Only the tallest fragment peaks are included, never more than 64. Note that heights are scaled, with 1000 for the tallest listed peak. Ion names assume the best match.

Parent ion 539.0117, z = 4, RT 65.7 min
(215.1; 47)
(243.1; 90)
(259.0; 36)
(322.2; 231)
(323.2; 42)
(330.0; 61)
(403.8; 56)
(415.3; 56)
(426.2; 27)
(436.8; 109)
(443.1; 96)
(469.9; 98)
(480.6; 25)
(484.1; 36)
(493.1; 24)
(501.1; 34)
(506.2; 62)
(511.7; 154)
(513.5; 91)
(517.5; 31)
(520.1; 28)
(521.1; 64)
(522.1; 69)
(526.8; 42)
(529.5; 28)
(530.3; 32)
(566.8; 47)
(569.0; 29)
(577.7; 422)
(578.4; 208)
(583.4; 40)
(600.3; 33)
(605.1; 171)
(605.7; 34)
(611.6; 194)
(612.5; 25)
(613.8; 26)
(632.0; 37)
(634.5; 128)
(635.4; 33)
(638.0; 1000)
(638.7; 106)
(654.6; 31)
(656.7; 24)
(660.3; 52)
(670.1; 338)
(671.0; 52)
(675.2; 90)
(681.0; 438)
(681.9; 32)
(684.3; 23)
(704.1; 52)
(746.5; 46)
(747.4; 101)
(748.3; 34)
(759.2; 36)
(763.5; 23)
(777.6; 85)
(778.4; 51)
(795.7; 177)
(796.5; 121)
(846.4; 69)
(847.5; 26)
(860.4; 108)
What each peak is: 322.2 y2; 600.3 y4; 747.4 y5; 846.4 y6; 577.7 y9(2+); 763.5 y12(2+); 638.0 y16(3+); 681.0 y17(3+); 243.1 b2; 513.5 b5; 443.1 b8(2+); 605.1 b11(2+); 436.8 b12(3+); 469.9 b13(3+); 777.6 b14(2+); 611.6 b16(3+); 748.3 y5 M+1; 847.5 y6 M+1
Best candidate: IEVNGDKEDAHVVFYDFR
Confidence: 0.99
Other possibilities: -
Calculated monoisotopic mass: 2152.0225 Da
Intensity explained: 53%
Bonds covered: 11 of 17
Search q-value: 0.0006
Protein match: Alpha-glucosidase (SAMN02745229_02844, A0A1M5ZZ77)
Protein's organism: Butyrivibrio fibrisolvens
Residues whose order the peaks leave open: V3-G5, K7-E8, A10-H11, Y15-D16, F17-R18

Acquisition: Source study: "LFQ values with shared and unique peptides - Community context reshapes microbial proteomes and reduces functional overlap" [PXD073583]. Sample conditions: medium: YCFA medium. Cleavage enzyme: trypsin. MS/MS fragmentation: CID. Fragment m/z values are accurate only to about 0.5.